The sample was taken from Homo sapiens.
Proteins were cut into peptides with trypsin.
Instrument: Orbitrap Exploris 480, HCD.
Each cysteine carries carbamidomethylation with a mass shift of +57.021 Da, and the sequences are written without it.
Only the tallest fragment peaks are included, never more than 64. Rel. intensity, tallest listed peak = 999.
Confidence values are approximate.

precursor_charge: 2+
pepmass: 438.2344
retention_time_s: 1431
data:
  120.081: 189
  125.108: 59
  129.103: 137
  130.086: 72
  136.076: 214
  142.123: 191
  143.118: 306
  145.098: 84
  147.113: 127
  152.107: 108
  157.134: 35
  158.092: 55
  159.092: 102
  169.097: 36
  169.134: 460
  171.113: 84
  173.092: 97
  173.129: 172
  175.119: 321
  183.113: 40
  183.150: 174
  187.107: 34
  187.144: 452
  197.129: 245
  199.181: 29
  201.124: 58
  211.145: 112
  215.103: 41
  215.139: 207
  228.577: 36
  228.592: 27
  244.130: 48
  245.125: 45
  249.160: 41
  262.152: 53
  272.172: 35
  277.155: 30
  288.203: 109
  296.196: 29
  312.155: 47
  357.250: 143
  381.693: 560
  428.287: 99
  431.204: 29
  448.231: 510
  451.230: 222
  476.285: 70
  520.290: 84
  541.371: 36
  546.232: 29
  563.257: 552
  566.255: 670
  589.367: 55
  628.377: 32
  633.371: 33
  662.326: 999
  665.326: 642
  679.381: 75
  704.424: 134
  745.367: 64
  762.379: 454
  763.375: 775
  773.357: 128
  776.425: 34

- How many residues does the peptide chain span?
  A total of 7 residues.

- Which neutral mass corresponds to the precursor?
  Neutral mass: 874.454 Da; formula: (m/z − 1.00728) × 2.

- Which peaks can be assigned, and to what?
  * 120.08 = imm(F)
* 158.09 = y(1)-NH3
* 175.12 = y(1)
* 183.15 = a(2)
* 211.15 = b(2)
* 312.16 = internal PVD
* 381.69 = y(6)++
* 451.23 = y(3)
* 566.26 = y(4)
* 665.33 = y(5)
* 762.38 = y(6)

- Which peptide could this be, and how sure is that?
  LPVDFER [0.98]

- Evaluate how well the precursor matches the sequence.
  Expected m/z 438.2347; deviation -0.7 ppm.